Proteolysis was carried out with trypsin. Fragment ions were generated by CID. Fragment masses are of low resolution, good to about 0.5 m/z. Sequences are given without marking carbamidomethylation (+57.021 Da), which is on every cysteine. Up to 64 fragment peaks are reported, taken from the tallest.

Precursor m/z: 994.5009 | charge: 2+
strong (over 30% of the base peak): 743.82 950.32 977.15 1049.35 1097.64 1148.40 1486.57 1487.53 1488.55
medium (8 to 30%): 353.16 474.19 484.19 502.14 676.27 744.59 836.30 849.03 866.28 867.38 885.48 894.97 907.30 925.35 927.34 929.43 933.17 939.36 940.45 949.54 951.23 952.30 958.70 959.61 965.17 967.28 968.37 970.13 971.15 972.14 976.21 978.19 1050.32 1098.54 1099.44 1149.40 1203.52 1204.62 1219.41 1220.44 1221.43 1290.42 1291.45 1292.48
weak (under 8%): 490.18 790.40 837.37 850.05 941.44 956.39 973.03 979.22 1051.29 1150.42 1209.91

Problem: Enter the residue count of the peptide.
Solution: Length: 20 residues.

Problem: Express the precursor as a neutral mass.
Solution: Using (m/z − 1.00728) × 2, the mass is 1986.987 Da.

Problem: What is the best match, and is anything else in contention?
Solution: MSLGLPVAAVVNCADNTGAK (confidence 0.99)

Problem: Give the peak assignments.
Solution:
490.18	y5
676.27	y7
836.30	y8
950.32	y9
1049.35	y10
1148.40	y11
1219.41	y12
1290.42	y13
1486.57	y15
743.82	y15^2
885.48	y18^2
502.14	b5
939.36	b10
933.17	y9-17
484.19	b5-18
474.19	a5
837.37	y8 isotope
951.23	y9 isotope
1050.32	y10 isotope
1149.40	y11 isotope
1220.44	y12 isotope
1291.45	y13 isotope
1487.53	y15 isotope

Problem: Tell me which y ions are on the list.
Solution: y5, y7, y8, y9, y10, y11, y12, y13, y15 and y18.

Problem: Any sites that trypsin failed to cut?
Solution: Count: 0.